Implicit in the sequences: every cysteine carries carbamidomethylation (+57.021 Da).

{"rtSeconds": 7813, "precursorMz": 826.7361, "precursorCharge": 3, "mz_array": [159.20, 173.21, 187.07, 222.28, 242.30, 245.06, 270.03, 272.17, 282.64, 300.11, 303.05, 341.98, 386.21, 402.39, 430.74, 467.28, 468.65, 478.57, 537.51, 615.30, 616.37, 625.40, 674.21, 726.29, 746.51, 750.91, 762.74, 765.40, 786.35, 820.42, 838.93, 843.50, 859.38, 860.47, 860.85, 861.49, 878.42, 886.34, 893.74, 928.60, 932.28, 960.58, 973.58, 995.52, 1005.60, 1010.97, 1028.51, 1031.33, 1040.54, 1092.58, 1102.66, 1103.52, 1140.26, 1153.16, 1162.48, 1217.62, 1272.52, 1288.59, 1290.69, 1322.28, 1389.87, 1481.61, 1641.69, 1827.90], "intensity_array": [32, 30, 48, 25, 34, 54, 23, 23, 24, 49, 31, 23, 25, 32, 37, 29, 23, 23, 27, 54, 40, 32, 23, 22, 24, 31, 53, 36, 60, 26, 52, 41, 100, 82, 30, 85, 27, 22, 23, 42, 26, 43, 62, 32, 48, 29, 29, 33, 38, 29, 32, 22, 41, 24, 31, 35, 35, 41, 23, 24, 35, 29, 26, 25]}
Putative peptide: VSN[+0.9840]GAGSMSVSLVADENPFAQGALR (prob. 40%); alternatively something unlisted (prob. 60%)
Measured neutral mass: 2477.186 Da
What each peak is: 159.20 is a2, 187.07 is b2, 270.03 is y2-H2O, 341.98 is b4-NH3 or y3-NH3, 537.51 is b12-H2O^2, 615.30 is y6, 750.91 is y14^2, 859.38 is y8, 878.42 is y17-H2O^2, 932.28 is b19^2, 973.58 is y9, 1102.66 is y10, 1103.52 is y10 M+1, 1217.62 is y11, 1288.59 is y12

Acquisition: The biological source of the sample is Mus musculus. Digestion of the proteins employed trypsin. The fragment scans are low resolution (about ±0.5 m/z).